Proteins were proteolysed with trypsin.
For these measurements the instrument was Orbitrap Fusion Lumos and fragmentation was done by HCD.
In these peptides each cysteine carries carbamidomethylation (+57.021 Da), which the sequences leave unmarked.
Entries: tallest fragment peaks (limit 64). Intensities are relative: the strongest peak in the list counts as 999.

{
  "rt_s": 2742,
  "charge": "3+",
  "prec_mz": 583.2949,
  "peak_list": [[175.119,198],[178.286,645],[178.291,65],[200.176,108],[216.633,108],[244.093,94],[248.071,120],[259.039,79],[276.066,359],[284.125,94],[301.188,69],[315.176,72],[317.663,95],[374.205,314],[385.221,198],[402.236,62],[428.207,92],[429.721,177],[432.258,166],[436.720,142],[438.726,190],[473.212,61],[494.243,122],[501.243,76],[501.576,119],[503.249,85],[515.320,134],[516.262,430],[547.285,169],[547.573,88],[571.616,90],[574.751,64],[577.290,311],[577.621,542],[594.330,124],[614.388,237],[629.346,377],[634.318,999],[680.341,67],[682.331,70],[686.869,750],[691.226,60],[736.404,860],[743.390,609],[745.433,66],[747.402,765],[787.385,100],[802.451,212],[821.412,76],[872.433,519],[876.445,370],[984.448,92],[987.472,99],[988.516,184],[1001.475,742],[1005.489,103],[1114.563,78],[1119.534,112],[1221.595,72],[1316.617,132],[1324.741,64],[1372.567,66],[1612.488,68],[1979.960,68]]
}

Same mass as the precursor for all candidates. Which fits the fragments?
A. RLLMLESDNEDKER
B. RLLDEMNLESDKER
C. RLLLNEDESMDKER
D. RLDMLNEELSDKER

It's D: RLDMLNEELSDKER.

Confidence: near certain
Fragment ions: y1+ at 175.12 | y3++ at 216.63 | internal NE at 244.09 | b5++ at 315.18 | y5++ at 317.66 | y6++ at 374.21 | b3+ at 385.22 | b7-NH3++ at 428.21 | y7-H2O++ at 429.72 | y3+ at 432.26 | b7++ at 436.72 | y7++ at 438.73 | y8-H2O++ at 494.24 | b8++ at 501.24 | y8++ at 503.25 | b4+ at 516.26 | y4+ at 547.29 | parent-H2O+++ at 577.29 | parent-NH3+++ at 577.62 | b5+ at 629.35 | y5+ at 634.32 | y11++ at 682.33 | b6+ at 743.39 | y6+ at 747.40 | b13++ at 787.39 | b7+ at 872.43 | y7+ at 876.45 | b8-NH3+ at 984.45 | y8-H2O+ at 987.47 | b8+ at 1001.48 | y8+ at 1005.49 | b9+ at 1114.56 | y9+ at 1119.53 | b11+ at 1316.62